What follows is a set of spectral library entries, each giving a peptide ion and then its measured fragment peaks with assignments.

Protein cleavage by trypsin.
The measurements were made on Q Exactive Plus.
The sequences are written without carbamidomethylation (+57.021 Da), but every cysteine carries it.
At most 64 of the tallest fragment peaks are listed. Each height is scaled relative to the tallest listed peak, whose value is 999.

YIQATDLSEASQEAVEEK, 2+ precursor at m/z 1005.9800
147.1130  71 (y1) | 172.1073  74 (QA-28 internal) | 187.1075  268 | 200.1027  167 (QA internal) | 242.1493  101 (IQ internal) |
249.1595  682 (a2) | 258.1447  109 (y2-18) | 276.1553  139 (y2) | 277.1547  314 (b2) | 283.1397  61 (QAT-18 internal) |
288.1190  46 (ATD internal) | 301.1506  69 (QAT internal) | 313.1866  51 (IQA internal) | 315.2028  47 | 341.1813  104 |
381.1402  47 | 387.1877  252 (y3-18) | 398.1656  116 | 399.1486  108 | 405.2097  684 (b3) |
416.1775  177 (QATD internal) | 476.2500  204 (b4) | 504.2659  226 (y4) | 512.2356  98 | 515.2458  47 |
529.2645  74 | 559.2848  58 (b5-18) | 575.3030  256 (y5) | 577.3019  87 (b5) | 599.2673  48 |
674.3100  103 (b6-18) | 692.3246  175 (b6) | 704.3478  214 (y6) | 736.8379  85 | 771.3310  66 |
787.3982  74 (b7-18) | 805.4090  98 (b7) | 815.3776  56 (y7-17) | 832.4037  125 (y7) | 849.8940  84 |
858.8987  276 (y16-18(2+)) | 867.9075  60 (y16(2+)) | 886.3638  47 | 919.4358  447 (y8) | 958.4373  69 |
990.4727  512 (y9) | 1000.4056  79 | 1101.5039  63 (y10-18) | 1119.5157  431 (y10) | 1188.5386  72 (y11-18) |
1206.5477  999 (y11) | 1285.5756  47 | 1319.6315  386 (y12) | 1434.6605  585 (y13) | 1472.6616  52 |
1517.6974  51 (y14-18) | 1535.7085  681 (y14) | 1541.6244  60 | 1542.6436  72 | 1588.7383  97 (b15-18) |
1589.7178  54 | 1606.7446  543 (b15) | 1717.7772  134 (b16-18) | 1734.8086  116 (y16)
Est. probability: 99%

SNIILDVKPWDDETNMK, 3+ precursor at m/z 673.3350
147.1123  25 (y1) | 157.0606  100 | 157.0967  15 | 167.0449  52 | 169.1333  33 |
174.0871  49 (a2) | 183.1131  13 | 185.0552  109 (b2-17) | 187.1074  31 | 197.1279  41 |
199.1802  94 (II-28 internal) | 200.1388  28 (NI-28 internal) | 201.1226  35 (LD-28 internal) | 202.0818  999 (b2) | 227.1749  86 (II internal) |
228.1336  14 (NI internal) | 228.1695  103 (VK internal) | 229.1176  54 (LD internal) | 270.1446  116 | 278.1522  31 (y2) |
286.1403  60 | 287.1711  67 (a3) | 296.1967  14 | 298.1395  34 (b3-17) | 315.1656  333 (b3) |
325.1867  28 | 328.1858  46 (LDV internal) | 342.2012  173 (ILD internal) | 383.2278  120 | 392.1960  27 (y3) |
411.2277  22 (b4-17) | 413.2761  52 | 428.2491  68 (b4) | 441.2706  59 (ILDV internal) | 455.2841  27 (IILD internal) |
493.2431  35 (y4) | 509.2547  15 | 568.2387  110 (y9(2+)) | 605.3542  29 | 622.2858  48 (y5) |
623.7734  25 (y10-17(2+)) | 632.2850  150 (y10(2+)) | 681.8203  133 (y11(2+)) | 703.4102  122 | 737.3149  65 (y6) |
739.3306  119 (y12(2+)) | 766.8901  34 | 767.3762  30 | 787.3687  30 (y13-17(2+)) | 795.8751  306 (y13(2+)) |
852.4266  203 | 858.3302  14 | 894.5542  15 | 906.5622  15 | 908.9582  89 (y15(2+)) |
1009.5853  14 | 1038.4185  59 (y8) | 1110.6284  94 | 1117.4554  36 (y9-18) | 1118.4449  38 (y9-17) |
1135.4711  863 (y9) | 1209.6880  52 | 1263.5686  89 (y10) | 1405.8141  26
Est. probability: 99%